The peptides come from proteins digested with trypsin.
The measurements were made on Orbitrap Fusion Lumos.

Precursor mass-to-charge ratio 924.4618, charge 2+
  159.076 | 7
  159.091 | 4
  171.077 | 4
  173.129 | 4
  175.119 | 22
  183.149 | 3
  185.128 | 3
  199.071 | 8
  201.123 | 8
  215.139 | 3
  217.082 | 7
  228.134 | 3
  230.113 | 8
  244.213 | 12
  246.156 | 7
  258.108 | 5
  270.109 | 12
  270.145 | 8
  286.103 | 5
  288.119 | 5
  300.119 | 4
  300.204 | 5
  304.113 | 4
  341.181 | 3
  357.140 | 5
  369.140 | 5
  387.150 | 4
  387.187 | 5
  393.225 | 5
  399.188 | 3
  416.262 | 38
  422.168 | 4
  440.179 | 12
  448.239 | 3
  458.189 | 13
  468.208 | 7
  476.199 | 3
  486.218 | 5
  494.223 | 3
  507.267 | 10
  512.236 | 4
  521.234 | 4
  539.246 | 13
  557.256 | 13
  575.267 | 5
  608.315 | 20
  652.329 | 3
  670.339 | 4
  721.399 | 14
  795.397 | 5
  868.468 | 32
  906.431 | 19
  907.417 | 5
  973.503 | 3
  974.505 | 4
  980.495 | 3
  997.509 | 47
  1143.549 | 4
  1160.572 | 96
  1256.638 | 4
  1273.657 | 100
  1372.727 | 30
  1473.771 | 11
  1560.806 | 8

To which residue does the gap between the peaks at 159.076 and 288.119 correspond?
A gap of 129.043 fits glutamate (E), residue mass 129.043.

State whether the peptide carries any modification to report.
No modifications to list.

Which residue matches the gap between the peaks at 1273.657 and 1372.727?
Difference 99.070, in line with valine (V) (residue mass 99.068).

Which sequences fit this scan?
- ASESTVLYEFLTNFAR | high, 99%

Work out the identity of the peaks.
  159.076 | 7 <b2>
  159.091 | 4 <?>
  171.077 | 4 <?>
  173.129 | 4 <int. TV-28>
  175.119 | 22 <y1>
  183.149 | 3 <?>
  185.128 | 3 <?>
  199.071 | 8 <int. SE-18>
  201.123 | 8 <int. TV>
  215.139 | 3 <int. LT>
  217.082 | 7 <int. SE>
  228.134 | 3 <?>
  230.113 | 8 <?>
  244.213 | 12 <?>
  246.156 | 7 <y2>
  258.108 | 5 <?>
  270.109 | 12 <b3-18>
  270.145 | 8 <?>
  286.103 | 5 <int. SES-18>
  288.119 | 5 <b3>
  300.119 | 4 <?>
  300.204 | 5 <?>
  304.113 | 4 <int. SES>
  341.181 | 3 <?>
  357.140 | 5 <b4-18>
  369.140 | 5 <?>
  387.150 | 4 <?>
  387.187 | 5 <?>
  393.225 | 5 <y3>
  399.188 | 3 <?>
  416.262 | 38 <?>
  422.168 | 4 <int. YEF-18>
  440.179 | 12 <int. YEF>
  448.239 | 3 <?>
  458.189 | 13 <b5-18>
  468.208 | 7 <?>
  476.199 | 3 <b5>
  486.218 | 5 <?>
  494.223 | 3 <?>
  507.267 | 10 <y4>
  512.236 | 4 <?>
  521.234 | 4 <?>
  539.246 | 13 <?>
  557.256 | 13 <b6-18>
  575.267 | 5 <b6>
  608.315 | 20 <y5>
  652.329 | 3 <?>
  670.339 | 4 <b7-18>
  721.399 | 14 <y6>
  795.397 | 5 <?>
  868.468 | 32 <y7>
  906.431 | 19 <?>
  907.417 | 5 <?>
  973.503 | 3 <?>
  974.505 | 4 <?>
  980.495 | 3 <?>
  997.509 | 47 <y8>
  1143.549 | 4 <y9-17>
  1160.572 | 96 <y9>
  1256.638 | 4 <y10-17>
  1273.657 | 100 <y10>
  1372.727 | 30 <y11>
  1473.771 | 11 <y12>
  1560.806 | 8 <y13>

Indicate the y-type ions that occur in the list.
y1, y2, y3, y4, y5, y6, y7, y8, y9, y10, y11, y12 and y13.

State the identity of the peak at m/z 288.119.
m/z 288.119 corresponds to b3, i.e. the first 3 residues (ASE), charge 1+.